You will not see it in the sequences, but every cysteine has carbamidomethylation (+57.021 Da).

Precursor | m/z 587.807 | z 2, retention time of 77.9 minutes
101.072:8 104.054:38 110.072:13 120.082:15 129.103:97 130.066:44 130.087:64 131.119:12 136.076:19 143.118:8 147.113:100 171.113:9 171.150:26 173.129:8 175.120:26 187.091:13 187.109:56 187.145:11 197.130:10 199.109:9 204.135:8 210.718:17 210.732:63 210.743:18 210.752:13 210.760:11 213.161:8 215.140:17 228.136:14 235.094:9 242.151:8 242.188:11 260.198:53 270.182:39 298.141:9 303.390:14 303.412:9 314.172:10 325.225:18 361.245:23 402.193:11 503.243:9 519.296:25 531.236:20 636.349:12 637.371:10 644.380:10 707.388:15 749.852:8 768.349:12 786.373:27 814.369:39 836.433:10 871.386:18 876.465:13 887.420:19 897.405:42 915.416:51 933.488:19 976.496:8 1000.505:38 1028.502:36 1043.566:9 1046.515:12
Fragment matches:
  104.054 imm(M)
  129.103 y(1)-H2O+
  130.087 y(1)-NH3+
  147.113 y(1)+
  242.188 y(2)-H2O+
  260.198 y(2)+
  361.245 y(3)+
  402.193 b(4)+
  503.243 a(5)+
  531.236 b(5)+
  644.380 y(5)+
  786.373 a(7)+
  814.369 b(7)+
  887.420 a(8)+
  897.405 b(8)-H2O+
  915.416 b(8)+
  1000.505 a(9)+
  1028.502 b(9)+
  1043.566 y(9)+
Match: MGGREPWTLK
Confidence: 99%
Mods: none
Chemical formula: C52H83N15O14S
Calculated monoisotopic mass: 1173.5965 Da
Taxon: Drosophila melanogaster

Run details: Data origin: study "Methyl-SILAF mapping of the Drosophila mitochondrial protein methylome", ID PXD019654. Origin (species): Drosophila melanogaster. The digestion used trypsin. Peptide fragmentation: HCD.